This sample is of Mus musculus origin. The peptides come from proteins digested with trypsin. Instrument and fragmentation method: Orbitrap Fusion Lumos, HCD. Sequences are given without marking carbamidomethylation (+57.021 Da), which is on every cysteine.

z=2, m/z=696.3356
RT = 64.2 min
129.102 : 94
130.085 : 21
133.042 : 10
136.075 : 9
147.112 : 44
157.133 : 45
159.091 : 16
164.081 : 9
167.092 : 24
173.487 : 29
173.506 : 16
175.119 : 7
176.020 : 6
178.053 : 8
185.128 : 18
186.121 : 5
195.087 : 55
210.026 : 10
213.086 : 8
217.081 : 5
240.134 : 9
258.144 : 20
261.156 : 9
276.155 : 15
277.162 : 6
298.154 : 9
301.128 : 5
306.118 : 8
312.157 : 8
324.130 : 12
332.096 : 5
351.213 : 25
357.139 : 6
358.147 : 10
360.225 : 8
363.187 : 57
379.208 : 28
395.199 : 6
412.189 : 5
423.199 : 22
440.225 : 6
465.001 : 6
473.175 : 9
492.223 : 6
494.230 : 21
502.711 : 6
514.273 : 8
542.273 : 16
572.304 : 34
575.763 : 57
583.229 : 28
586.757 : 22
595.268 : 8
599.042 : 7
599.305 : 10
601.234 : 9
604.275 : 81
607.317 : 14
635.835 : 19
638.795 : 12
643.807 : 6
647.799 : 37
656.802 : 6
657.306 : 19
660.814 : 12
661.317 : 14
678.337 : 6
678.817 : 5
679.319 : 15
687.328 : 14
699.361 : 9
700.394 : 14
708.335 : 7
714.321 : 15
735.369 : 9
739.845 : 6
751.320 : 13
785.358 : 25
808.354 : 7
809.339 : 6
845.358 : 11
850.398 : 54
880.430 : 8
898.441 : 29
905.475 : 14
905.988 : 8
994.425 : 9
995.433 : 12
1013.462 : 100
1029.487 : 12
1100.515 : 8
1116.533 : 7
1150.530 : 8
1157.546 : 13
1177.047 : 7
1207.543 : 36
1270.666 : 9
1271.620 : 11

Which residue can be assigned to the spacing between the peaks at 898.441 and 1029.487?
A residue mass of 131.040, that of methionine (M), matches the observed gap of 131.046.

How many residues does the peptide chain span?
The peptide has 12 residues.

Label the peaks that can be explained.
- y1 +K, 147.112
- y2 +E, 276.155
- y3 +S, 363.187
- y4 +M, 494.230
- y5 +L, 607.317
- y6 +Q, 735.369
- y7 +D, 850.398
- y8 +Y, 1013.462
- y9 +H, 1150.530
- y9 2+, 575.763
- y10 +G, 1207.543
- y10 2+, 604.275
- y11 2+ +I, 660.814
- b2 +AI, 185.128
- b4 +GH, 379.208
- b5 +Y, 542.273
- b6 +D, 657.306
- b7 +Q, 785.358
- b8 +L, 898.441
- b9 +M, 1029.487
- y1-H2O, 129.102
- y1-NH3, 130.085
- y2-H2O, 258.144
- y10-H2O 2+, 595.268
- b8-H2O, 880.430
- a2, 157.133
- a4, 351.213
- a5, 514.273
- precursor-H2O 2+, 687.328
- internal-GH-CO, 167.092
- internal-GH, 195.087
- internal-SE, 217.081
- internal-HY, 301.128
- internal-GHYD, 473.175
- immonium Y, 136.075
- y11 2+ M+1, 661.317

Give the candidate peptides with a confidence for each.
AIGHYDQLMSEK - 0.99